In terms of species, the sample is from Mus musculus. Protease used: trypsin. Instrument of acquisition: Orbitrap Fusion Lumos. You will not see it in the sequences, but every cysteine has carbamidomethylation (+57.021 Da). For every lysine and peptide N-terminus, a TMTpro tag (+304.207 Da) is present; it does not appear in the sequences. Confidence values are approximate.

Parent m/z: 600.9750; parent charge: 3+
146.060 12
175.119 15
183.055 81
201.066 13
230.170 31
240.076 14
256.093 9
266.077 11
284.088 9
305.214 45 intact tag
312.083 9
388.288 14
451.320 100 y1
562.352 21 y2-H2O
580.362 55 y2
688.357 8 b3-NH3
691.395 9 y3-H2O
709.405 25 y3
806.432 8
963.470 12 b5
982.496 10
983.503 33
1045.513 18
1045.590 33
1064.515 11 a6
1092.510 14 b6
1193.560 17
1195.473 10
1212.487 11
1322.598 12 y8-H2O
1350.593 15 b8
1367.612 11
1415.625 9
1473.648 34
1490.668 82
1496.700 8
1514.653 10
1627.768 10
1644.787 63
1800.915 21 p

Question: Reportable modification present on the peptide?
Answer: The answer is no.

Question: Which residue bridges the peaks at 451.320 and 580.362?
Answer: The gap is 129.042, which matches glutamate (E), residue mass 129.043.

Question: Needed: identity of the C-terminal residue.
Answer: Lysine, symbol K.

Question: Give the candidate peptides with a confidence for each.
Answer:
1. RDEEEEEEK (confident)

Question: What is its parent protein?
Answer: Calnexin (Canx, P35564), residues 538 to 546.

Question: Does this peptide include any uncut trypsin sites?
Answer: Missed cleavage count: 1; located after R1.

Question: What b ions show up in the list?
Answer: b5, b6 and b8.

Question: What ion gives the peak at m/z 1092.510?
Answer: It is b6 at m/z 1092.510: the first 6 residues (RDEEEE), charge 1+.